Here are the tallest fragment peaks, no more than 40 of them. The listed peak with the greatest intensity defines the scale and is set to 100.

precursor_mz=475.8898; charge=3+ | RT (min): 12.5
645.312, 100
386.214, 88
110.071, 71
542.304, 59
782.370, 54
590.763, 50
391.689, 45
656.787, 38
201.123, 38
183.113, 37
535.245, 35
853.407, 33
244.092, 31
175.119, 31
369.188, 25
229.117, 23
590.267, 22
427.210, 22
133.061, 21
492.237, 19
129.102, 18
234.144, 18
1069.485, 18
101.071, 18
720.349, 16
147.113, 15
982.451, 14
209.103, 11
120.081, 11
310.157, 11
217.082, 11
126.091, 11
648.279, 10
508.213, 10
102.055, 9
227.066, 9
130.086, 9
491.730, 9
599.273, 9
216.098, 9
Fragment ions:
101.071 imm Q
102.055 imm E
110.071 imm H
175.119 y1
201.123 a2
209.103 int AH
216.098 int QS
217.082 int SE
229.117 b2
244.092 int DQ
369.188 y3-17
386.214 y3
391.689 y7^2
427.210 y8^2
491.730 y9^2
535.245 y10^2
542.304 y5
590.267 y11-18^2
590.763 y11-17^2
599.273 y11^2
645.312 y6
648.279 y12-17^2
656.787 y12^2
782.370 y7
853.407 y8
982.451 y9
1069.485 y10
Interpretation: LDQSEAHCGVPNR
ID confidence: very likely, 90%

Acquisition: Sample from Drosophila melanogaster. The sample: material: larval hemolymph; genotype: fat body Mgat2-V5-TurboID (Golgi-targeted); treatment: wing disc ablation. Digestion was done with trypsin. The measurements used Q Exactive as the mass spectrometer and HCD for fragmentation.